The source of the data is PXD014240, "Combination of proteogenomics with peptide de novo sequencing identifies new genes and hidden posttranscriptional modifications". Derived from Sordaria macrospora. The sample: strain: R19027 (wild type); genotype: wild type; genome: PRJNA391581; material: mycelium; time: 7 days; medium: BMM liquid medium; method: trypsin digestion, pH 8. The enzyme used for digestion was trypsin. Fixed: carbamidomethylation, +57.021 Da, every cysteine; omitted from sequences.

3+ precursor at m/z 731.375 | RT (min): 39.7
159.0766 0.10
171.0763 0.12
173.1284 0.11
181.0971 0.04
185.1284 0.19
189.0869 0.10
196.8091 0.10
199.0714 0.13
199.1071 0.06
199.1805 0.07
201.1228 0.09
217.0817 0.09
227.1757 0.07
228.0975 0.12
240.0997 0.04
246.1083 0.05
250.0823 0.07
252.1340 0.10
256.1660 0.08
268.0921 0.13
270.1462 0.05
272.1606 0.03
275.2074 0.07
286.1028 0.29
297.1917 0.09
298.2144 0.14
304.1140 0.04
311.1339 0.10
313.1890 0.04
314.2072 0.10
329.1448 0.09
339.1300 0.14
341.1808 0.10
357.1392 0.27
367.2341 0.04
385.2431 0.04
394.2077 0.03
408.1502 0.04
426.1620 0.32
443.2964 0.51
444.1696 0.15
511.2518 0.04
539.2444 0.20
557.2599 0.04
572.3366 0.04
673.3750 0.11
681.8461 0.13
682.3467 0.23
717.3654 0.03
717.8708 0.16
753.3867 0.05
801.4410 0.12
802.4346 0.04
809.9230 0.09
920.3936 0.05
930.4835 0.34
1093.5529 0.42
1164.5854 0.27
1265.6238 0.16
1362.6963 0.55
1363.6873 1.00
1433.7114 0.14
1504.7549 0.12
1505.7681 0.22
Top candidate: ESSASIIAAPTAYEQTEPAKK
Match confidence: confident
Molecular formula: C95H154N24O35; Explained intensity: 64%; Bond coverage: 14 of 20; Source protein: DUF866 domain protein (SMACR_06259, A0A8S8ZHK9); Species: Sordaria macrospora; Precursor neutral mass: 2191.103 Da; Stretches of unproven order: E1-S2, A4-I7, P18-A19
Peak labels:
internal SA 159.0766
internal SI-CO 173.1284
internal PT-H2O 181.0971
internal IA 185.1284
a2 189.0869
b2-H2O 199.0714
internal PT 199.1071
internal II-CO 199.1805
internal SI 201.1228
b2 217.0817
internal II 227.1757
internal SSA-H2O 228.0975
internal SSA 246.1083
internal APT-H2O 252.1340
internal IAA 256.1660
internal APT 270.1462
internal ASI 272.1606
y2 275.2074
b3-H2O 286.1028
internal PAK 297.1917
b3 304.1140
internal SII 314.2072
internal AAPT 341.1808
b4-H2O 357.1392
internal ASII 385.2431
y4 443.2964
b5-H2O 444.1696
b6-H2O 557.2599
y5 572.3366
y6 673.3750
y12 2+ 681.8461
y13 2+ 717.3654
y7 801.4410
y8 930.4835
y9 1093.5529
y10 1164.5854
y11 1265.6238
y12 1362.6963
y13 1433.7114
y14 1504.7549
y14 13C 1505.7681